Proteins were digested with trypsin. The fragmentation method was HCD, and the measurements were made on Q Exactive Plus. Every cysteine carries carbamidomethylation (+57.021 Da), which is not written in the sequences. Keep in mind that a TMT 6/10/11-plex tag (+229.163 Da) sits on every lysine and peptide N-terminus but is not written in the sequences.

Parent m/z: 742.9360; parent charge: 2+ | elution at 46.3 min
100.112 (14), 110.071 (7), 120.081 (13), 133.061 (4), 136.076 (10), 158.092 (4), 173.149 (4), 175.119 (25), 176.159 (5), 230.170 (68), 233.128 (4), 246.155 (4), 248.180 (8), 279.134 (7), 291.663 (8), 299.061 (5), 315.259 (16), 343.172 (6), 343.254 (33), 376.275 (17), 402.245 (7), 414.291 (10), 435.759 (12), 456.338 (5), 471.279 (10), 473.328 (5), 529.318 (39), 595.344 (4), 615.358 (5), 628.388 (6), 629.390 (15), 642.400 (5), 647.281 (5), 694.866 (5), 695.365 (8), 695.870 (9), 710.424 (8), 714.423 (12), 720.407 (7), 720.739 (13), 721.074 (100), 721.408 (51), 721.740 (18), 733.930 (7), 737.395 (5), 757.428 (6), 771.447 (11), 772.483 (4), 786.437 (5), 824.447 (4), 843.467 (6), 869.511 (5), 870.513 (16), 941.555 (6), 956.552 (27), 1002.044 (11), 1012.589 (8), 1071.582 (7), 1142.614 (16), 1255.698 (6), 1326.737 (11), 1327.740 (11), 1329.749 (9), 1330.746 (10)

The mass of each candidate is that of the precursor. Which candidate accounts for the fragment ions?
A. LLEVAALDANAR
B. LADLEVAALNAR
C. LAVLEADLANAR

The answer is B, LADLEVAALNAR.

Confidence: almost certain
Marked peaks: 158.092 y1-NH3, 175.119 y1, 230.170 intact tag, 246.155 y2, 315.259 a1, 343.172 y3-NH3, 343.254 b1, 414.291 b2, 529.318 b3, 615.358 y6, 642.400 b4, 714.423 y7, 733.930 p-H2O^2, 771.447 b5, 843.467 y8, 870.513 b6, 941.555 b7, 956.552 y9, 1012.589 b8, 1071.582 y10, 1142.614 y11